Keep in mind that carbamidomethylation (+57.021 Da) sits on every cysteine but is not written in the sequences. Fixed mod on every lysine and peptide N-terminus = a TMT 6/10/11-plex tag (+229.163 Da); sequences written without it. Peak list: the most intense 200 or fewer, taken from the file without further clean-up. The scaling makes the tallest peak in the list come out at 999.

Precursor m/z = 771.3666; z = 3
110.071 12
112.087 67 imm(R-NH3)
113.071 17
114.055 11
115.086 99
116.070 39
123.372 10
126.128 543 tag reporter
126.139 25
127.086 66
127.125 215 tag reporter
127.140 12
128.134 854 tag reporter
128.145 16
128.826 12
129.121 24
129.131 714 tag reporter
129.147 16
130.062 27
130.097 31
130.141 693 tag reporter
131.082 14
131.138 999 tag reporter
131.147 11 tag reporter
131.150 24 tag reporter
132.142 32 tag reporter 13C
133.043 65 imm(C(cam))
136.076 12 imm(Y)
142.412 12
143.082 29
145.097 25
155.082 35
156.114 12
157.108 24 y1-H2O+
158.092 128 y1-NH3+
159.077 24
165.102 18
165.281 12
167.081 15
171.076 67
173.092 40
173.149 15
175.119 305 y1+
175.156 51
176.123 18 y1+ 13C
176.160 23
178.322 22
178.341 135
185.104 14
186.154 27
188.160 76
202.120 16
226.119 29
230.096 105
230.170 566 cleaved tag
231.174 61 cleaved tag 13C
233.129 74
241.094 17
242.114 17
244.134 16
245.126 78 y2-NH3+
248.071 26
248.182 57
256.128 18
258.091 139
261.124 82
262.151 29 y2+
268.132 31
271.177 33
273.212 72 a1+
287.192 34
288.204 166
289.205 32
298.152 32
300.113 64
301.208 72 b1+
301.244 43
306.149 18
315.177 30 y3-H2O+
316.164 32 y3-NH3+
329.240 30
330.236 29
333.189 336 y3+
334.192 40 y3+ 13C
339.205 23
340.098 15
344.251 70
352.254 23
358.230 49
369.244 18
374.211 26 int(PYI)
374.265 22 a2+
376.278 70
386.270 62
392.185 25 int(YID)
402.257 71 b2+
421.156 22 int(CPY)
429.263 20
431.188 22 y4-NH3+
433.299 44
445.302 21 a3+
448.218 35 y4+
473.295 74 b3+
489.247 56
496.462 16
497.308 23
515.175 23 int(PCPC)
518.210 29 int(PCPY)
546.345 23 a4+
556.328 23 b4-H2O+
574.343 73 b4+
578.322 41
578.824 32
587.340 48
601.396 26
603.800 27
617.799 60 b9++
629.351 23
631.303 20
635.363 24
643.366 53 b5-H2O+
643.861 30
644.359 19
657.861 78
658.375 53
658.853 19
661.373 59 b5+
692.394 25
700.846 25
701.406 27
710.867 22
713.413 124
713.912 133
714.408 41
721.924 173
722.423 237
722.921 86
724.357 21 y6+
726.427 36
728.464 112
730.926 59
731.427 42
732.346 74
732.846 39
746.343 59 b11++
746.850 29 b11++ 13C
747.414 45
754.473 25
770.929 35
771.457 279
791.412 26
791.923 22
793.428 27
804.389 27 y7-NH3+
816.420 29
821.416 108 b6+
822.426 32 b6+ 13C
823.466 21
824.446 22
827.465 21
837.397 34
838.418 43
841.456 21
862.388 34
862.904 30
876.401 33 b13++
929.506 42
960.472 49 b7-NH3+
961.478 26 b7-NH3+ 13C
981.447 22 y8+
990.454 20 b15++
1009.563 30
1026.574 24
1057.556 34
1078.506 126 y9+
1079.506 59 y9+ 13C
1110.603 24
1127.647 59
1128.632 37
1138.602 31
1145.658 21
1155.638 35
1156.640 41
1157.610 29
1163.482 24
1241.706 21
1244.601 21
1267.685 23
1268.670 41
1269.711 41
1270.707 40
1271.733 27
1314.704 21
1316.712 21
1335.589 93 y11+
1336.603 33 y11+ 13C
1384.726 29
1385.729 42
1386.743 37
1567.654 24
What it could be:
1. ATATSCRPCPCPYIDASR (prob. 99%)
Modified residues: only the fixed ones
Monoisotopic mass: 2311.0710 Da
Mass error: +3.0 ppm
Matched intensity: 56%
Bonds covered: 16 of 17
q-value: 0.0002
Source protein: Basement membrane-specific heparan sulfate proteoglycan core protein (HSPG2, P98160)
Protein positions: 806-823
Taxon: Homo sapiens
Neutral mass: 2311.078 Da

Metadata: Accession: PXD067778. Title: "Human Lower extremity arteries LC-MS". Sampled organism(s): Homo sapiens. Sample details: material: lower extremity artery. Peptides were generated by digestion with trypsin. Which instrument and fragmentation? TripleTOF 5600 and HCD.